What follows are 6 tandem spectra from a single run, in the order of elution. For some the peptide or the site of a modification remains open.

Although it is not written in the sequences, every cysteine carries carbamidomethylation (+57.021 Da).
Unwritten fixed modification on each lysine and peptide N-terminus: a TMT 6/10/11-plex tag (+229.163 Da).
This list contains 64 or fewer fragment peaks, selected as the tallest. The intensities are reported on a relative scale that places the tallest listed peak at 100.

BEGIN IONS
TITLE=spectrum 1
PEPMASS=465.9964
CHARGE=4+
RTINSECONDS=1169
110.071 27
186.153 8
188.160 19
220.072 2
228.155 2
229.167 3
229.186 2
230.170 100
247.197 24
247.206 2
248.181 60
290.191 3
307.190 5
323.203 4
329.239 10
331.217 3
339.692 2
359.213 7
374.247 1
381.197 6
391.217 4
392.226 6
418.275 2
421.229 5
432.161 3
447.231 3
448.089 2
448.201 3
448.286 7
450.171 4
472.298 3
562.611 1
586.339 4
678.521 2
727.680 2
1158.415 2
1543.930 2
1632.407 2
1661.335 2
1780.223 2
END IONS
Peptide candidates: not identified

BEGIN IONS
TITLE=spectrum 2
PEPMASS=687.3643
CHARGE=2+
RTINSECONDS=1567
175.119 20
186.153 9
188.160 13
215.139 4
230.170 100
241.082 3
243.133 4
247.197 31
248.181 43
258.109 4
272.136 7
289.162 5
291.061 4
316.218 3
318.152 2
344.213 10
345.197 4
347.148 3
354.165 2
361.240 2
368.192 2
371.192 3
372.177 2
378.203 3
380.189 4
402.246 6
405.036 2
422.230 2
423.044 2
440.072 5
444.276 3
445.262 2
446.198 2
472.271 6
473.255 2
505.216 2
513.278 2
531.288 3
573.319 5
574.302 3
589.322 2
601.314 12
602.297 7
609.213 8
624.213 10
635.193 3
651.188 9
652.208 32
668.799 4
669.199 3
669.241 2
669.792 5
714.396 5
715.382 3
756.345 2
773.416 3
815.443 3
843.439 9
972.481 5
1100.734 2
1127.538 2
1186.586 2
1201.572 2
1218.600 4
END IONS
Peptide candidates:
1. GEQGLEEAGVR	80%
Peak annotations: 175.119 (y(1)) | 230.170 (tag ion) | 378.203 (y(7)-18^2) | 402.246 (y(4)) | 513.278 (y(5)-18) | 531.288 (y(5)) | 573.319 (a(4)) | 601.314 (b(4)) | 714.396 (b(5)) | 773.416 (y(7)) | 815.443 (a(6)) | 843.439 (b(6)) | 972.481 (b(7))

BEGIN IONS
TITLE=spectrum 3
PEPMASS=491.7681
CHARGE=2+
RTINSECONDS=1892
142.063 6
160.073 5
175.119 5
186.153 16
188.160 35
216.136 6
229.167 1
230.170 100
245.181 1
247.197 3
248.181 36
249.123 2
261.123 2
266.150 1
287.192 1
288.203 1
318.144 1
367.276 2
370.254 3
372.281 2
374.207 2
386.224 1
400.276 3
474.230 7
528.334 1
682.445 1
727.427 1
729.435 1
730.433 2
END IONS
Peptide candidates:
1. GLAGS(+79.97)LR	80%
Peak annotations: 175.119 (y(1)) | 230.170 (tag ion) | 287.192 (b(1)) | 288.203 (y(2)) | 372.281 (a(2)) | 400.276 (b(2)) | 528.334 (b(4))

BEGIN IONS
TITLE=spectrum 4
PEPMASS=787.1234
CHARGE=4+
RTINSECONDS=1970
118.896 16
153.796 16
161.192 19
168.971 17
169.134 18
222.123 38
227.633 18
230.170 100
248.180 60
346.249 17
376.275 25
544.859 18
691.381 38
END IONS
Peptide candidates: no confident match

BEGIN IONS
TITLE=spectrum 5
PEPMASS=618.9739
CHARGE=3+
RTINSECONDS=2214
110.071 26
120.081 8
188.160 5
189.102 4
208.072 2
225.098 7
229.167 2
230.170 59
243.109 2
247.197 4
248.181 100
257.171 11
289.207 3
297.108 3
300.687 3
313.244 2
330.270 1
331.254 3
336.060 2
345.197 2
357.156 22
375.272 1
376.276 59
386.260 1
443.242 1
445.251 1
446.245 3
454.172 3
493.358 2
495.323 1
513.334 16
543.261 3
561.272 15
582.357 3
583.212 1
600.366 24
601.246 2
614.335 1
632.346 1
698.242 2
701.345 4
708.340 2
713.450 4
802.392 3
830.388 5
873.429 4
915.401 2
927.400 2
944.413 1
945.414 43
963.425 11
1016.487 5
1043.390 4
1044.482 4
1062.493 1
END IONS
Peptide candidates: no confident match

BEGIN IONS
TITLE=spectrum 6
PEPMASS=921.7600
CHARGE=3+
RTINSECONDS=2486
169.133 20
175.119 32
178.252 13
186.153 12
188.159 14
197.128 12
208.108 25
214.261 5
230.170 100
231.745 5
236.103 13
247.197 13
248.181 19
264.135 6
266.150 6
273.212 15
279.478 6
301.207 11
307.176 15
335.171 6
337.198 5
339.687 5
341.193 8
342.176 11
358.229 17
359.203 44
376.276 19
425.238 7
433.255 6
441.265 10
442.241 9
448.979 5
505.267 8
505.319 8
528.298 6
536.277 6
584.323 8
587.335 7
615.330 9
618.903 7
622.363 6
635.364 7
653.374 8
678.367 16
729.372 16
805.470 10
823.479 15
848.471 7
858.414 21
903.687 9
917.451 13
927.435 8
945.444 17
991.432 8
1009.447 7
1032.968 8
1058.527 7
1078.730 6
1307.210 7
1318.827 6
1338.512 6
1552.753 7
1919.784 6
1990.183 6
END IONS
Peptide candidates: no confident match

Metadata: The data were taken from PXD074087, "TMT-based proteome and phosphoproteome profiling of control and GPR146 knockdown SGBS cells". Sampled organism(s): Homo sapiens. Urea lysis, TCEP/chloroacetamide, Lys-C/trypsin digestion, HLB desalting; TiO2 phosphopeptide enrichment; TMT6plex labelling, pooling, high-pH RP fractionation; nLC1000 with 50 cm EasySpray C18, 70 min gradient, Orbitrap Fusion Lumos DDA positive mode, HCD. Conditions of this sample: strain: SGBS; material: preadipocyte cells; extract: TiO2-enriched phosphopeptides; multiplexed conditions: control and GPR146 knockdown, 3 replicates each. The proteins underwent trypsin digestion. Which instrument and fragmentation? Orbitrap Fusion Lumos and HCD.